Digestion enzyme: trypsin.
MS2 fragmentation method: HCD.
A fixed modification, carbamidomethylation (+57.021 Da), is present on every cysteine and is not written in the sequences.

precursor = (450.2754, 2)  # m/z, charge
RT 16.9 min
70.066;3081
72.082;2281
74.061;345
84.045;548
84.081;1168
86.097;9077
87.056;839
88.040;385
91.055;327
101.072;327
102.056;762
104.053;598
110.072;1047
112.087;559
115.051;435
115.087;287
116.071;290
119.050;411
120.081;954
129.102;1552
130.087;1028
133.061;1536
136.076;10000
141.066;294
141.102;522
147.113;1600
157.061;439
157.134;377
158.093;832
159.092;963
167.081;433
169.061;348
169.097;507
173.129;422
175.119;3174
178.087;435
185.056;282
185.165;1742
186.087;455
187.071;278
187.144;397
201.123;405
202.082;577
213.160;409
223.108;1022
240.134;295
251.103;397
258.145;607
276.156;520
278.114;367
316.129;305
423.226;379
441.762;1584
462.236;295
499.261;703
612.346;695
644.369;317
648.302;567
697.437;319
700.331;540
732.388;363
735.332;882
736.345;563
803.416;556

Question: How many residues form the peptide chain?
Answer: 7 amino acid residues.

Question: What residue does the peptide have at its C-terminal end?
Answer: R, that is, arginine.

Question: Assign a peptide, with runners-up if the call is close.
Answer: RVENLLR
P(correct): 95%

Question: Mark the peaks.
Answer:
* 86.097 = L/I immonium
* 175.119 = y1
* 72.082 = V immonium
* 441.762 = precursor-NH3²⁺
* 87.056 = N immonium
* 158.093 = y1-NH3
* 102.056 = E immonium
* 499.261 = b4
* 612.346 = b5
* 112.087 = R-NH3 immonium
* 84.045 = E-H2O immonium
* 644.369 = y5

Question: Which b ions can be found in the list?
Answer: b4 and b5.

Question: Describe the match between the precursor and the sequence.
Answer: The error is +1.6 ppm, given a calculated m/z of 450.2747.

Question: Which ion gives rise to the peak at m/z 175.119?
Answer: The peak at m/z 175.119 is y1: the last residue (R), charge 1+.

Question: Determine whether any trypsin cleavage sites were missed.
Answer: Yes; the enzyme missed 1, after R1.